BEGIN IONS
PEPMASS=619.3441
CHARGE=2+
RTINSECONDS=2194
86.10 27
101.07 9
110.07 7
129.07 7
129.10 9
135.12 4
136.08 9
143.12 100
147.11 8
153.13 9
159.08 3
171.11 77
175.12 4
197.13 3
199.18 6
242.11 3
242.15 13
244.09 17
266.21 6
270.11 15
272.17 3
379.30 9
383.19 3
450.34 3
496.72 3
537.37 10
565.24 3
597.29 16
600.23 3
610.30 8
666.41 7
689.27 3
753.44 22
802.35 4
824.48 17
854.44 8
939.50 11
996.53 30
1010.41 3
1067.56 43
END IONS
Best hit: AVAGDASESALLK[Label:13C(6)] - 99%
Calculated mass: 1236.6657 Da
Mass error: +6.4 ppm
Taxon: Mus musculus
Order not fixed by the main ion series: A1-V2
Peaks accounted for:
Imm-L/I: 86.10
internal AG-CO: 101.07
internal AG: 129.07
y1-H2O: 135.12
a2: 143.12
y1: 153.13
internal AS: 159.08
b2: 171.11
b3: 242.15
internal AGD: 244.09
y2: 266.21
y3: 379.30
y4: 450.34
y5: 537.37
y6: 666.41
y7: 753.44
y8: 824.48
y9: 939.50
y10: 996.53
y11: 1067.56

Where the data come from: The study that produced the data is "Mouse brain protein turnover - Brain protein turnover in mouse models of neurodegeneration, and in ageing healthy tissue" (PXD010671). Organism(s): Mus musculus. Conditions of this sample: medium: heavy lysine (13C6-lysine) diet. Enzyme: trypsin. Which instrument and fragmentation? Q Exactive and HCD.